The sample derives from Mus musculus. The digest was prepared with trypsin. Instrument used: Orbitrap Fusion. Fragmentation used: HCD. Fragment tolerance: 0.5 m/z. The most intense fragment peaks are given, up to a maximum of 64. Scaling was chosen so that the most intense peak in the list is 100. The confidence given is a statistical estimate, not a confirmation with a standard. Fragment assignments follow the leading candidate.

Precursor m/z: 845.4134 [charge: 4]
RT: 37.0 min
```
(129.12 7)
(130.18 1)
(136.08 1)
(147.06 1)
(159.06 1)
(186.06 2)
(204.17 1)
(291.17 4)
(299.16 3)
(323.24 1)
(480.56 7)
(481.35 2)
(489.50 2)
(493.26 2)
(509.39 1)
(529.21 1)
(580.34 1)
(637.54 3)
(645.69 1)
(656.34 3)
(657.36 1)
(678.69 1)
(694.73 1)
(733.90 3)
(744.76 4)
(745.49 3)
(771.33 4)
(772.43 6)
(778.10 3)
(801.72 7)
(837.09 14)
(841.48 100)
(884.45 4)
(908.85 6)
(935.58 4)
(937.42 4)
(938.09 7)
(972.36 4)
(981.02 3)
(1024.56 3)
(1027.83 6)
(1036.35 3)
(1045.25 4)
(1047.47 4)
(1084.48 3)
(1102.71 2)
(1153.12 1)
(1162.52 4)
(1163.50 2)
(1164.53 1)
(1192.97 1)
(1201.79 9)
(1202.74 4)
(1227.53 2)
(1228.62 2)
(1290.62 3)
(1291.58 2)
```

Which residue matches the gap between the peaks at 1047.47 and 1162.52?
The residue matching the gap of 115.05 is aspartate (D), residue mass 115.03.

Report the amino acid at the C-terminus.
That is lysine (K).

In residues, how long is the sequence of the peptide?
Peptide length = 30 residues.

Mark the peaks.
204.17 y2+ +GK
291.17 y3+ +S
493.26 y5+ +SD
656.34 y6+ +Y
771.33 y7+ +D
884.45 y8+ +I
1047.47 y9+ +Y
1162.52 y10+ +D
937.42 y16++
1201.79 y21++
299.16 b3+ +QGL
489.50 b9++
837.09 b16++
981.02 b18++ +TW
129.12 y1-H2O+
136.08 immonium Y
657.36 y6+ isotope
1163.50 y10+ isotope

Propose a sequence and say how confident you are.
QGLLDKHGKPTDNTPATWKQDYIDYSDSGK
Match probability: 0.99
Next best: none

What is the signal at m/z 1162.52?
The annotation at m/z 1162.52 is y10+, which stands for the last 10 residues (DYIDYSDSGK), charge 1+.

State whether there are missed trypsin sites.
2, C-terminal to K6 and K19.

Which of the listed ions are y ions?
y2, y3, y5, y6, y7, y8, y9, y10, y16 and y21.

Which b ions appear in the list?
b3, b9, b16 and b18.